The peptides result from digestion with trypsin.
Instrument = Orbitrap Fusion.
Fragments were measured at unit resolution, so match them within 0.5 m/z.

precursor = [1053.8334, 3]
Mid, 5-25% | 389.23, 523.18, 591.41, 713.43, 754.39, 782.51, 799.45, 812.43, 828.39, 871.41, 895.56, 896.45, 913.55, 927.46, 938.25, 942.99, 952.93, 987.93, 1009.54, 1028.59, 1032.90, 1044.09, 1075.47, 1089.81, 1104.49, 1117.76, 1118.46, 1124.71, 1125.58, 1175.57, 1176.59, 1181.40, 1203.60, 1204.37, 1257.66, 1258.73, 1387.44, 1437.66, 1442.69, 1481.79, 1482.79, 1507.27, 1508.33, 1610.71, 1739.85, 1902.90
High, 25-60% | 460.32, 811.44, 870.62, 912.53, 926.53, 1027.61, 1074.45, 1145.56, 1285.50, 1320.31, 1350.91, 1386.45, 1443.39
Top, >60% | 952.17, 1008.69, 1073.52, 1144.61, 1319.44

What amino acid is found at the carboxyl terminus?
Lysine, K.

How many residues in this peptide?
Residues: 28.

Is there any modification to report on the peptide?
Yes, it is modified: carbamidomethylation on C6.

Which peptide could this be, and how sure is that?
{"IALANC[Carbamidomethyl]GVIDPEDIEEYIAFDGYMALEK": "99%"}

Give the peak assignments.
y3 at 389.23, y4 at 460.32, y5 at 591.41, y6 at 754.39, y7 at 811.44, y8 at 926.53, y9 at 1073.52, y10 at 1144.61, y11 at 1257.66, y20²⁺ at 1181.40, b8 at 799.45, b9 at 912.53, b10 at 1027.61, b14 at 1481.79, b15 at 1610.71, b16 at 1739.85, b16²⁺ at 870.62, b17 at 1902.90, b17²⁺ at 952.17, b18²⁺ at 1008.69, b19²⁺ at 1044.09, b20²⁺ at 1117.76, b22²⁺ at 1203.60, b23²⁺ at 1285.50, b24²⁺ at 1350.91, b25²⁺ at 1386.45, b26²⁺ at 1442.69, b27²⁺ at 1507.27, b8-NH3 at 782.51, b9-NH3 at 895.56, b17-H2O²⁺ at 942.99, y19²⁺ or b11 at 1124.71, y7 iso1 at 812.43, b9 iso1 at 913.55, y8 iso1 at 927.46, b10 iso1 at 1028.59, y9 iso1 at 1074.45, y10 iso1 at 1145.56, y11 iso1 at 1258.73

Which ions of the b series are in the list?
b8, b9, b10, b14, b15, b16, b17, b18, b19, b20, b22, b23, b24, b25, b26 and b27.